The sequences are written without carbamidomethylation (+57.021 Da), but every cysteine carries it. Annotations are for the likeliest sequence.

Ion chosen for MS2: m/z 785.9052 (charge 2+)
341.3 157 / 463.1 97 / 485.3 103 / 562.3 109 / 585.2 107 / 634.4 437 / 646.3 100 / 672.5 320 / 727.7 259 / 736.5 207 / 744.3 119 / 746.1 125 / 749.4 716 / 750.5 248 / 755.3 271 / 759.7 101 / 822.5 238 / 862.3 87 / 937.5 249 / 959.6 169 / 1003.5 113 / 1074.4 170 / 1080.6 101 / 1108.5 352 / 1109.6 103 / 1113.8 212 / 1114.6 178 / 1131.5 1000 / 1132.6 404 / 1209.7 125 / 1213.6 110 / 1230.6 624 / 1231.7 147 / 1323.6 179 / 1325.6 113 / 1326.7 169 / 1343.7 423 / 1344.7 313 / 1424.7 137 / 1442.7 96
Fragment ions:
| m/z | ion |
|---|---|
| 562.3 | y5 |
| 822.5 | y7 +LF |
| 937.5 | y8 +D |
| 1074.4 | y9 +D(na) |
| 1131.5 | y10 +G |
| 1230.6 | y11 +V |
| 1343.7 | y12 +L |
| 672.5 | y12^2+ |
| 736.5 | y13^2+ +Q |
| 341.3 | b3 +VQL |
| 634.4 | b6 +VGD(na) |
| 749.4 | b7 +D |
| 1108.5 | b10 +LFV |
| 1209.7 | b11 +T |
| 1323.6 | b12 +N |
| 1424.7 | b13 +T |
| 1213.6 | y11-17 |
| 1325.6 | y12-18 |
| 1326.7 | y12-17 |
| 1080.6 | a10 |
| 750.5 | b7 isotope |
| 1109.6 | b10 isotope |
| 1132.6 | y10 isotope |
| 1231.7 | y11 isotope |
| 1344.7 | y12 isotope |
Top hit: VQLVGDDLFVTNTK + a sodium ion in place of a proton (+21.982 Da) (site open)
Certainty: high, 90%
Protein match: Enolase (eno, P37869) | Protein positions: 309-322 | Organism: Bacillus subtilis | Observed mass: 1569.796 Da

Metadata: Sampled organism(s): Bacillus subtilis subsp. subtilis str. 168. Experimental condition: strain: 168; material: cells; medium: LB; extract: anti-FLAG affinity pull-down, in-gel tryptic digest. Digestion of the proteins employed trypsin. Acquisition instrument: Q Exactive Plus. Low-resolution MS/MS; allow 0.5 m/z on fragment masses.